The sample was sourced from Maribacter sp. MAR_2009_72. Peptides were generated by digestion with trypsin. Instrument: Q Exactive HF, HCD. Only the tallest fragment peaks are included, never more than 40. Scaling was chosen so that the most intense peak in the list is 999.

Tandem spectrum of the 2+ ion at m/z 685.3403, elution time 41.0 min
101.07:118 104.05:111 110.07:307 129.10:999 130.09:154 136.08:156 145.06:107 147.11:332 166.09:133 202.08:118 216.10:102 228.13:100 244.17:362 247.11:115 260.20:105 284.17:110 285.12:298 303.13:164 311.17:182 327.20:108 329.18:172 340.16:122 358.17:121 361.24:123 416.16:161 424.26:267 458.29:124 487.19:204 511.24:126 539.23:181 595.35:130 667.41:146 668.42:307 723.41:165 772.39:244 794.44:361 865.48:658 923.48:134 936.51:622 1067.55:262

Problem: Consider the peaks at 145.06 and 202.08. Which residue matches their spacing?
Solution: They sit 57.02 apart, and that matches glycine (G) (residue mass 57.02).

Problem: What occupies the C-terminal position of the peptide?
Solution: Lysine, symbol K.

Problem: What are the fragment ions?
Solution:
mz,ion
129.10,y1-H2O
865.48,y8
936.51,y9
794.44,y7
147.11,y1
285.12,b4-H2O
1067.55,y10
487.19,b6-H2O
723.41,y6
303.13,b4
416.16,b5-H2O
130.09,y1-NH3
595.35,y5
361.24,y3
358.17,int(AAQS)
202.08,b3
101.07,imm(Q)
104.05,imm(M)
145.06,b2
260.20,y2
216.10,int(QS)

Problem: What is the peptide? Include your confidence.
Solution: SGGTMAAAQSFTIK
Reliability: high, 99%

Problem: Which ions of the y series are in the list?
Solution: y1, y2, y3, y5, y6, y7, y8, y9 and y10.

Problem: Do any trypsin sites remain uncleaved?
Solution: There are none.

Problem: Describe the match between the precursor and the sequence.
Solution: The error is -3.4 ppm relative to the theoretical m/z of 685.3427.